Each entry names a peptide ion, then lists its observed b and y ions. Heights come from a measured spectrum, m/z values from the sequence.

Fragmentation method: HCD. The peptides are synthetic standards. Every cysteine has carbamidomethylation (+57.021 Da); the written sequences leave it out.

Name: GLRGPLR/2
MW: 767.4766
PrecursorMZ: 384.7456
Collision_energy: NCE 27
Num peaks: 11
171.113 319 b2
175.119 531 y1
297.690 65 b6^2
299.693 183 y5^2
327.214 276 b3
356.235 47 y6^2
384.235 159 b4
442.277 999 y4
481.288 23 b5
594.372 197 b6
598.378 22 y5

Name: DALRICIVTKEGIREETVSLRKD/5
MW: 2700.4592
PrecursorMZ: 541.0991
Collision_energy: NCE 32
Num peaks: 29
134.045 406 y1
187.071 334 b2
228.632 67 b4^2
262.140 63 y2
309.682 163 y5^2
359.216 68 y6^2
365.189 230 b6^2
409.740 49 y7^2
418.241 105 y3
421.731 61 b7^2
456.257 240 b4
511.274 86 y13^3
531.325 106 y4
553.972 380 y14^3
569.341 216 b5
587.655 999 y15^3
618.357 653 y5
620.678 664 y16^3
628.672 165 b16^3
658.372 173 y17^3
662.354 227 b17^3
701.886 423 y12^2
717.425 72 y6
729.371 426 b6
766.407 894 y13^2
830.455 220 y14^2
842.455 295 b7
880.979 306 y15^2
941.524 99 b8

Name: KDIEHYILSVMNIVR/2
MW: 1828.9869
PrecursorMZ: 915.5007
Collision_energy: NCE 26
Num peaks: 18
175.119 266 y1
244.129 177 b2
357.213 193 b3
486.256 234 b4
501.314 103 y4
623.315 737 b5
632.355 190 y5
672.876 285 y11^2
786.378 654 b6
793.940 577 y13^2
818.455 773 y7
851.453 577 y14^2
899.462 474 b7
931.539 999 y8
1012.546 287 b8
1044.623 785 y9
1207.687 840 y10
1344.746 434 y11

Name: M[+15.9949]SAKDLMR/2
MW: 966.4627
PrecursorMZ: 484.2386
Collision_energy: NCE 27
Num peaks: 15
175.119 770 y1
235.075 583 b2
306.112 241 b3
306.159 197 y2
331.686 105 y5^2
367.205 323 y6^2
397.183 73 b7^2
410.721 422 y7^2
419.243 705 y3
534.270 999 y4
549.234 373 b5
662.365 887 y5
733.403 836 y6
793.358 205 b7
820.435 444 y7

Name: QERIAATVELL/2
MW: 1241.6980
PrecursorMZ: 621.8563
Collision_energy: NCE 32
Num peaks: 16
132.102 115 y1
245.186 207 y2
335.188 8 b6^2
374.229 16 y3
385.711 130 b7^2
414.210 9 b3
435.246 61 b8^2
499.767 93 b9^2
527.294 13 b4
556.309 7 b10^2
598.331 34 b5
669.368 95 b6
770.416 314 b7
869.484 358 b8
998.527 999 b9
1111.611 78 b10

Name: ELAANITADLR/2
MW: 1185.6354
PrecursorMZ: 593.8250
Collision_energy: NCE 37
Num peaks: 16
175.119 131 y1
243.134 267 b2
288.203 999 y2
314.171 108 b3
385.208 22 b4
403.230 58 y3
474.267 127 y4
499.251 14 b5
575.315 527 y5
612.335 6 b6
688.399 232 y6
784.420 7 b8
802.442 362 y7
873.479 291 y8
944.516 361 y9
1057.600 4 y10

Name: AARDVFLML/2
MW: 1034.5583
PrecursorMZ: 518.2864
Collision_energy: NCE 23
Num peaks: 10
132.102 166 y1
263.142 359 y2
330.677 14 b6^2
376.226 22 y3
387.219 149 b7^2
452.739 122 b8^2
513.278 29 b5
660.346 157 b6
773.430 999 b7
904.471 351 b8

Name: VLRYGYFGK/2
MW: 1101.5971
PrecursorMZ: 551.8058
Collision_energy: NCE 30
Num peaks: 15
147.113 705 y1
204.134 999 y2
213.160 72 b2
351.203 331 y3
369.261 154 b3
478.753 30 b8^2
502.272 123 y8^2
571.287 28 y5
589.346 111 b5
734.351 125 y6
752.409 742 b6
890.452 179 y7
899.477 887 b7
956.499 948 b8
1003.536 151 y8

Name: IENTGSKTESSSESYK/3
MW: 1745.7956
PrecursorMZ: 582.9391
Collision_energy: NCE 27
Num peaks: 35
147.113 19 y1
243.134 246 b2
307.145 2 y5^2
310.176 12 y2
350.661 3 y6^2
357.177 27 b3
394.177 5 y7^2
397.208 25 y3
416.214 3 b8^2
458.225 15 b4
480.735 10 b9^2
509.222 5 y9^2
515.246 6 b5
524.251 3 b10^2
526.251 9 y4
573.270 18 y10^2
602.278 5 b6
613.283 24 y5
616.786 20 y11^2
645.296 166 y12^2
695.820 171 y13^2
700.315 34 y6
719.321 2 b14^2
730.373 7 b7
752.842 999 y14^2
787.347 75 y7
800.852 2 b15^2
817.363 474 y15^2
831.421 2 b8
916.389 25 y8
960.463 5 b9
1017.437 43 y9
1145.532 9 y10
1232.564 5 y11
1289.586 8 y12

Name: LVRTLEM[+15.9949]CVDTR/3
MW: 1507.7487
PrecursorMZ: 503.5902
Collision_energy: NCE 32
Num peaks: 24
175.119 88 y1
213.160 41 b2
235.658 6 b4^2
245.635 7 y4^2
276.167 999 y2
292.200 8 b5^2
325.650 22 y5^2
356.721 47 b6^2
369.261 51 b3
391.194 373 y3
399.168 30 y6^2
430.239 55 b7^2
470.309 58 b4
490.262 222 y4
510.254 8 b8^2
583.393 154 b5
648.805 109 y10^2
650.293 358 y5
698.340 76 y11^2
712.435 355 b6
797.328 45 y6
859.471 83 b7
926.371 11 y7
1019.501 23 b8

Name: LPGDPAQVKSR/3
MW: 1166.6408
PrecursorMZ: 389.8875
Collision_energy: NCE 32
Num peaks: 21
175.119 71 y1
195.627 11 y3^2
211.144 21 b2
245.161 20 y4^2
262.151 108 y2
268.166 3 b3
309.190 37 y5^2
344.709 77 y6^2
383.193 25 b4
390.246 261 y3
393.235 999 y7^2
450.749 60 y8^2
479.259 200 y9^2
489.314 268 y4
527.786 98 y10^2
551.282 6 b6
617.373 215 y5
688.410 149 y6
785.463 300 y7
900.490 23 y8
957.511 56 y9

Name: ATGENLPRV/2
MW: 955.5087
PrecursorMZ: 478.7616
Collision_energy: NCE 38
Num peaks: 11
118.086 97 y1
173.092 185 b2
230.114 13 b3
274.187 54 y2
359.156 10 b4
371.240 659 y3
484.324 225 y4
598.367 603 y5
727.410 173 y6
784.431 999 y7
885.479 71 y8

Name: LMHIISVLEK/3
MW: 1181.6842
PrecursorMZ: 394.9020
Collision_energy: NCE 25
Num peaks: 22
147.113 322 y1
195.123 89 y3^2
244.658 48 y4^2
248.141 39 b4^2
276.155 295 y2
288.174 31 y5^2
304.683 43 b5^2
344.716 19 y6^2
348.199 67 b6^2
382.191 916 b3
389.239 870 y3
469.787 313 y8^2
488.308 282 y4
495.275 531 b4
535.307 823 y9^2
575.340 999 y5
608.359 135 b5
688.424 281 y6
695.391 245 b6
794.459 62 b7
801.508 339 y7
938.567 19 y8